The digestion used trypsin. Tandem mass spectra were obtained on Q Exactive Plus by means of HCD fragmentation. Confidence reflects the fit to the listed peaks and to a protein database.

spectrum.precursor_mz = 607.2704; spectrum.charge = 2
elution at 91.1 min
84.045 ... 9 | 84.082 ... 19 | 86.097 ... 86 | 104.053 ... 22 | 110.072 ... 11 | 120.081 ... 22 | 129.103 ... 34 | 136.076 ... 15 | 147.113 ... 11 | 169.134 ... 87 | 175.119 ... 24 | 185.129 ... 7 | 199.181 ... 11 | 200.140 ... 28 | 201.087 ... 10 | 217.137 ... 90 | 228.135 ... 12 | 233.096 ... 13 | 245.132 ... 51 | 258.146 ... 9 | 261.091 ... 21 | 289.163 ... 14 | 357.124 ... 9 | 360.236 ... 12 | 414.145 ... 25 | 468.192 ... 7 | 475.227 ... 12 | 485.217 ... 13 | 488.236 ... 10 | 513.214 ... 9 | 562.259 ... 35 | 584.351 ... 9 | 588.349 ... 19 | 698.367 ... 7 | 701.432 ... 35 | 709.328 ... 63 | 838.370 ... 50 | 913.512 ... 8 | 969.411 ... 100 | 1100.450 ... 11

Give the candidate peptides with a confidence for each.
1. LMMEFSGENR (confidence 99%)

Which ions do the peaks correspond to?
mz,ion
84.045,immonium E-H2O
86.097,immonium L/I
104.053,immonium M
120.081,immonium F
175.119,y1
217.137,a2
233.096,int ME-CO
245.132,b2
261.091,int ME
289.163,y2
475.227,y4
562.259,y5
709.328,y6
838.370,y7
969.411,y8
1100.450,y9

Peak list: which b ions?
b2.

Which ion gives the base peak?
At m/z 969.411: y8, corresponding to the last 8 residues (MEFSGENR), charge 1+.